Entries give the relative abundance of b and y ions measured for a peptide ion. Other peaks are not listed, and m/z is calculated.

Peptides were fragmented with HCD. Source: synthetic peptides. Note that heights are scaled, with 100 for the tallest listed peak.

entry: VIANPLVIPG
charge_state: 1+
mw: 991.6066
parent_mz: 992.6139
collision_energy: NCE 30
MZ: [173.092, 213.160, 284.197, 398.240, 495.293, 595.381, 608.377, 707.445, 820.529]
i: [8, 25, 8, 33, 67, 7, 100, 56, 12]
annotation: ["y2", "b2", "b3", "b4", "b5", "y6", "b6", "b7", "b8"]

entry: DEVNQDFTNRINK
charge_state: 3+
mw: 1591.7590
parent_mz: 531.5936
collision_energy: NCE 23
MZ: [147.113, 245.077, 261.156, 344.145, 373.219, 446.754, 458.188, 504.267, 568.296, 625.318, 674.852, 739.373]
i: [2, 73, 2, 10, 2, 4, 1, 8, 13, 84, 100, 2]
annotation: ["y1", "b2", "y2", "b3", "y6(2+)", "y7(2+)", "b4", "y8(2+)", "y9(2+)", "y10(2+)", "y11(2+)", "y12(2+)"]

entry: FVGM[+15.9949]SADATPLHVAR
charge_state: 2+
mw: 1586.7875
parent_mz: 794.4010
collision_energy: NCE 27
MZ: [175.119, 246.156, 247.144, 304.166, 345.224, 451.201, 482.283, 538.233, 569.304, 595.367, 609.270, 642.822, 671.333, 671.827, 692.420, 720.867, 724.297, 793.468, 795.334, 864.505, 896.382, 979.532, 1050.569, 1137.601, 1243.578, 1341.658, 1342.646, 1413.683]
i: [8, 20, 16, 17, 16, 16, 18, 3, 11, 5, 5, 13, 100, 22, 98, 25, 12, 37, 6, 44, 8, 61, 39, 60, 5, 29, 16, 5]
annotation: ["y1", "y2", "b2", "b3", "y3", "b4", "y4", "b5", "y11(2+)", "y5", "b6", "y12(2+)", "y13(2+)", "b13(2+)", "y6", "y14(2+)", "b7", "y7", "b8", "y8", "b9", "y9", "y10", "y11", "b12", "y13", "b13", "b14"]